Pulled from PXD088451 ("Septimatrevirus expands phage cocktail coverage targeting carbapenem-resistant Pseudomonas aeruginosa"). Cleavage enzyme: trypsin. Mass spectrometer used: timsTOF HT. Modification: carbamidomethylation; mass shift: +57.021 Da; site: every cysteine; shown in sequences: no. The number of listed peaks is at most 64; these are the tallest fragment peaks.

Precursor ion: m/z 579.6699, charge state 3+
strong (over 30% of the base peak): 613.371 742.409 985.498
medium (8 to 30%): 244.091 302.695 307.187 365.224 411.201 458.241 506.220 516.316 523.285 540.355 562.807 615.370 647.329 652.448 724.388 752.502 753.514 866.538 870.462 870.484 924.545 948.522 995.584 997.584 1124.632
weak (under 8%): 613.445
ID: KGLQLLVDGAEPEVIR
Est. probability: 0.90
Modifications: none | Elemental formula: C77H133N21O24 | Precursor mass error: +2.7 ppm | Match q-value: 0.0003 | Measured neutral mass: 1735.988 Da | Stretches of unproven order: K1-L5, L6-V7, E13-R16
Peaks accounted for:
y_5: 613.371
y_9: 985.498
y_6: 742.409
b_9: 924.545
b_10: 995.584
b_5: 540.355
y_8: 870.462
y_4: 516.316
y_5^2: 307.187
y_6-18: 724.388
b_7: 752.502
b_11: 1124.632
internal DGA: 244.091